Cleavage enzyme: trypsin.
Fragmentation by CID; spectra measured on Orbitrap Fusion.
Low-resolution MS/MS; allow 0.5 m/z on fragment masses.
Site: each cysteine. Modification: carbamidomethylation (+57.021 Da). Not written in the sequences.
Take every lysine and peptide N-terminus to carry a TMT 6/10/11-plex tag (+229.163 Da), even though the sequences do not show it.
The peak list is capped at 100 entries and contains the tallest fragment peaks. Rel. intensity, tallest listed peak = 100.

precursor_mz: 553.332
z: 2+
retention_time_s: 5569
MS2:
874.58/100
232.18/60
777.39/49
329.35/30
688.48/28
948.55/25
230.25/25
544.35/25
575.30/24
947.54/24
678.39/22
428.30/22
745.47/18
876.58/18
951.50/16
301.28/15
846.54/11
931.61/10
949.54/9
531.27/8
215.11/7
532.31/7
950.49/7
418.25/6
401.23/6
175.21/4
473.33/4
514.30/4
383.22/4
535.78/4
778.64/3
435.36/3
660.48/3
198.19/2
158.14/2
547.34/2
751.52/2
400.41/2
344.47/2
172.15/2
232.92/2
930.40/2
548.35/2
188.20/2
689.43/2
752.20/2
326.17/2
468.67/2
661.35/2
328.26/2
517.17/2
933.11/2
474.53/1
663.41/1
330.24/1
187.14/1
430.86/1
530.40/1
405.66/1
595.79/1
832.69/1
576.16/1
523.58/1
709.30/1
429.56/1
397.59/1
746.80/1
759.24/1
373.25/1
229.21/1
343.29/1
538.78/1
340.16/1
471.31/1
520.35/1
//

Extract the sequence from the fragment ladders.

Precursor m/z = 553.332, charge = 2+, neutral mass = 1104.649 Da.

The y series goes from the C-terminus, and its starting value is water plus a proton (19.018):
y1 175.21: +156.19 = R
y2 232.18: +56.97 = G
y 418.25: +186.07 = perhaps W, or A + D, or E + G, or S + V (order unknown)
y 531.27: +113.02 = L/I
y 678.39: +147.12 = F
y 777.39: +99.00 = V
Interval from the last y ion to the full peptide (MH+): 328.27 = V with the terminal +229.16

b ions read from the N-terminal end; the starting point is a proton (1.007):
b1 329.35: +328.34 = V with the terminal +229.16
b2 428.30: +98.95 = V
b3 575.30: +147.00 = F
b4 688.48: +113.18 = L/I
b5 745.47: +56.99 = G
b6 874.58: +129.11 = E
b7 931.61: +57.03 = G
(MH+ - H2O) less the final b ion: 156.04 = R

It matches VVFLGEGR, which is 1104.649 Da by calculation. Caveat: nothing in these steps tells L from I.

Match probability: 99%
Fragment ions:
874.58: b6
232.18: y2
777.39: y7
329.35: b1
688.48: b4
544.35: precursor-H2O++
575.30: b3
678.39: y6
428.30: b2
745.47: b5
301.28: a1
846.54: a6
931.61: b7
531.27: y5
215.11: y2-NH3
418.25: y4
401.23: y4-NH3
175.21: y1
514.30: y5-NH3
158.14: y1-NH3
547.34: a3
400.41: a2
689.43: b4 iso1
576.16: b3 iso1